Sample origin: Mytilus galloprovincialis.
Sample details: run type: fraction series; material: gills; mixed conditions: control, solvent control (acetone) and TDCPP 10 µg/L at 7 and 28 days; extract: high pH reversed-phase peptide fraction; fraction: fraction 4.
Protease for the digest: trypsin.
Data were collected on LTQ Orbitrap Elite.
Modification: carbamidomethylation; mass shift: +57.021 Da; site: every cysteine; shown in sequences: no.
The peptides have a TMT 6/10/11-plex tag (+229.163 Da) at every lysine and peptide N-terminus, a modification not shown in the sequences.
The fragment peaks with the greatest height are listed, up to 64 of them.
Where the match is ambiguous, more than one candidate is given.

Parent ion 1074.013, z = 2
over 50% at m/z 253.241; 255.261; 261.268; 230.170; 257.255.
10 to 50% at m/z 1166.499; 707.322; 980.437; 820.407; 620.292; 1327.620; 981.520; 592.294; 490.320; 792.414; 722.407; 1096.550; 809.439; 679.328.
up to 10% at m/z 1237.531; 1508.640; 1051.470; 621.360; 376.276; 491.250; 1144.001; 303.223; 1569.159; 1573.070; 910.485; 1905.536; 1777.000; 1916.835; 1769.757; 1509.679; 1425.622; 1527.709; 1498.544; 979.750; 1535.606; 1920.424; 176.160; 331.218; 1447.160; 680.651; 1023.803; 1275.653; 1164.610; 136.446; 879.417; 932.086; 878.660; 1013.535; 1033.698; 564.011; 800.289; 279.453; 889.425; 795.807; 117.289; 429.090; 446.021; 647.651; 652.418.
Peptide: TCESICADATSTMNK
Probability: 99%
Also possible: none close
Mods: only the fixed ones; Explained intensity: 45%; Bond coverage: 14 of 14; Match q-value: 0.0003; Observed mass: 2146.011 Da; Order not shown by the fragments: none
Ions assigned:
230.170	intact tag
1166.499	b8
707.322	b4
980.437	b6
820.407	b5
620.292	b3
1327.620	y10
981.520	y7
592.294	a3
490.320	y2
792.414	y5-NH3
722.407	y4
1096.550	y8
809.439	y5
679.328	a4
1237.531	b9
1051.470	b7
621.360	y3
376.276	y1
491.250	b2
303.223	a1
910.485	y6
1425.622	b11
331.218	b1